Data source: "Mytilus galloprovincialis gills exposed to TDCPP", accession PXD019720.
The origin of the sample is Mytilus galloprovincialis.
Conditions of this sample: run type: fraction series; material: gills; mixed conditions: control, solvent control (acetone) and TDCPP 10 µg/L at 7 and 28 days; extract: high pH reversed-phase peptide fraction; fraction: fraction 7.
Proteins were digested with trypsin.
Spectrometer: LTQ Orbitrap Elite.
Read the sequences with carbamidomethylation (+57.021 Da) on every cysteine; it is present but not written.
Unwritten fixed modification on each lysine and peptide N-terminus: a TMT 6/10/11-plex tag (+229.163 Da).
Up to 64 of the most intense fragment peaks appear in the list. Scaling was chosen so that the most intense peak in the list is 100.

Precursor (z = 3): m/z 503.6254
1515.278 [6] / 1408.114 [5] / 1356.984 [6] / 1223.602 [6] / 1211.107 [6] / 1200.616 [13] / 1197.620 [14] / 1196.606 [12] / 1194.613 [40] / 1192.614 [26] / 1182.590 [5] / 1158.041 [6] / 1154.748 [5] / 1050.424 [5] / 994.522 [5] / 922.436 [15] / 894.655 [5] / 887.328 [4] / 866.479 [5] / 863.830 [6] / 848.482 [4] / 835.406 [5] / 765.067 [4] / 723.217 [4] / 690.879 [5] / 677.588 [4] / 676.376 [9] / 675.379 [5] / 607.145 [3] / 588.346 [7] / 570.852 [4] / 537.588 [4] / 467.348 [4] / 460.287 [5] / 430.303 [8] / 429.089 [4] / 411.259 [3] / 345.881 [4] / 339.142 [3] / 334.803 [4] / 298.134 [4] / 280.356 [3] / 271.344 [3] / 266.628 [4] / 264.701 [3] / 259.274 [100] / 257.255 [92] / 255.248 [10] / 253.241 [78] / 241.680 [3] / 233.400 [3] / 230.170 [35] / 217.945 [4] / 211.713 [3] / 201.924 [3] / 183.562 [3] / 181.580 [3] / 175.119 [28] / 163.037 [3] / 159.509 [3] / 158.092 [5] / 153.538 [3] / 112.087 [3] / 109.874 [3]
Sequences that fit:
- KSCSGATIAR, probability 0.90
Chemical formula: C57[13C]8H115N17[15N]2O19S
Mass error: -0.2 ppm
Bond coverage: 6 of 9
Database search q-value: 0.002
Precursor neutral mass: 1507.854 Da
Residues the ladder does not order: G5-A6, T7-A9
Marked peaks: 112.087 -> immonium R-NH3; 158.092 -> y1-NH3; 175.119 -> y1; 230.170 -> cleaved tag; 460.287 -> y4; 588.346 -> y6; 675.379 -> y7; 835.406 -> y8; 922.436 -> y9